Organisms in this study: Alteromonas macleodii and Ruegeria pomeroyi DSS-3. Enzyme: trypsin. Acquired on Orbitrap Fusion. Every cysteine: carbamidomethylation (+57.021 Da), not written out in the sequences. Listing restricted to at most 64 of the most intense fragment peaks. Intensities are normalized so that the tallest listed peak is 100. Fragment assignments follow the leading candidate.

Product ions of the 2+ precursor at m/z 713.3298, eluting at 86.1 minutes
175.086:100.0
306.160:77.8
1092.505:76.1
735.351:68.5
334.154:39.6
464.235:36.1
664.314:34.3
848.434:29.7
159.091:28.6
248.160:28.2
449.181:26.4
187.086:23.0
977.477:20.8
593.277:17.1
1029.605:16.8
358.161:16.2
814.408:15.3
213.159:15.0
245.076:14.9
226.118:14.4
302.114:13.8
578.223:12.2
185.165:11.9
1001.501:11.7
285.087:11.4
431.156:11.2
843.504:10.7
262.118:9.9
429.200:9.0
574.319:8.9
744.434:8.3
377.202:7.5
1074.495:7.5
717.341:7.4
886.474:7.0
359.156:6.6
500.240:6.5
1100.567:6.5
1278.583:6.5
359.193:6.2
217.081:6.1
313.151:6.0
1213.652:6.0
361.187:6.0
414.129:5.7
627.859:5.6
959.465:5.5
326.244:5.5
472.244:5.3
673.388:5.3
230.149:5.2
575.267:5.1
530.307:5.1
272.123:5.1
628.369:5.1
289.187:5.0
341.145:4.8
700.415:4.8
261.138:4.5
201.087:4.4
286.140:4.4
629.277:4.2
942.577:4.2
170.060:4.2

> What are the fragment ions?
248.160 is y2 +TK; 377.202 is y3 +E; 464.235 is y4 +S; 593.277 is y5 +E; 664.314 is y6 +A; 735.351 is y7 +A; 848.434 is y8 +I; 977.477 is y9 +E; 1092.505 is y10 +D; 1278.583 is y11 +W; 334.154 is b2 +FW; 449.181 is b3 +D; 578.223 is b4 +E; 230.149 is y2-H2O; 359.193 is y3-H2O; 575.267 is y5-H2O; 717.341 is y7-H2O; 959.465 is y9-H2O; 1074.495 is y10-H2O; 306.160 is a2; 201.087 is internal AE; 217.081 is internal ES; 245.076 is internal DE; 272.123 is internal AAE; 302.114 is internal WD; 358.161 is internal DEI; 359.156 is internal AAES; 429.200 is internal DEIA; 431.156 is internal WDE; 159.091 is imm(W)

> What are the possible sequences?
FWDEIAAESETK (prob. 0.99)
Probably co-isolated: VILVDGEAVGAINR [z=2] - 213.159 is b2; 326.244 is b3; 530.307 is y5; 886.474 is y9; 1001.501 is y10; 1100.567 is y11; 1213.652 is y12